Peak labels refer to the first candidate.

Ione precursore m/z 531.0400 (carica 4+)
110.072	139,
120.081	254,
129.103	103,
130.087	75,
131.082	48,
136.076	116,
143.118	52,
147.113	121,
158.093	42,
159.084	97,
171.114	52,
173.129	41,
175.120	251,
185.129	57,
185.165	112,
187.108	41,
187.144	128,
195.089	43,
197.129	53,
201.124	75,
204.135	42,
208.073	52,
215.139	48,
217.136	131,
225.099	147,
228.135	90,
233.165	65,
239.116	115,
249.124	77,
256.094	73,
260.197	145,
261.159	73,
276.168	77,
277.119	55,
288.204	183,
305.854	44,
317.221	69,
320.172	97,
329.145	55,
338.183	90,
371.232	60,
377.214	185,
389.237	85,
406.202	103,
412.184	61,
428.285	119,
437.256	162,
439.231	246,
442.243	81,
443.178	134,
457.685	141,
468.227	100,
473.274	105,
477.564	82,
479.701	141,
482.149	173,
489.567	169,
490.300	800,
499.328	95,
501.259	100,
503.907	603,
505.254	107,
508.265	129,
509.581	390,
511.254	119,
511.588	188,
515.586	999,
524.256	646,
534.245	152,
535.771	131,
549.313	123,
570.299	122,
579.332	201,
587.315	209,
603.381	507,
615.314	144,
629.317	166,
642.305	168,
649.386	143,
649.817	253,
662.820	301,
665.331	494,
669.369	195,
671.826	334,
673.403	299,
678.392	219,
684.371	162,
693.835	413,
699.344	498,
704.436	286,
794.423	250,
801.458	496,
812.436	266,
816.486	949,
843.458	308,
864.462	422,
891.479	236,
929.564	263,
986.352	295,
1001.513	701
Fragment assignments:
147.113 → y1 +K
260.197 → y2 +L
428.285 → y4 +PA
499.328 → y5 +A
864.462 → y7 +FW[+31.9898]
1001.513 → y8 +H
501.259 → y8²⁺
794.423 → y14²⁺
437.256 → b4
129.103 → y1-H2O
130.087 → y1-NH3
185.165 → a2
110.072 → imm. H
120.081 → imm. F
Putative peptide: VISHPAGPFTIHFW[+31.9898]APALK
Reliability: tentative
Other candidates: nothing close
Measured neutral mass: 2120.131 Da

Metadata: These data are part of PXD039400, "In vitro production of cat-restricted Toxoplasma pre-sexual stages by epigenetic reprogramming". Species listed for the study: Homo sapiens and Toxoplasma gondii RH. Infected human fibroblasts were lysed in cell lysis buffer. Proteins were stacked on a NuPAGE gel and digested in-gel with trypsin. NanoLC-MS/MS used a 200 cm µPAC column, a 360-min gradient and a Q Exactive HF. Cleavage enzyme: trypsin. The peptides were measured on Q Exactive HF.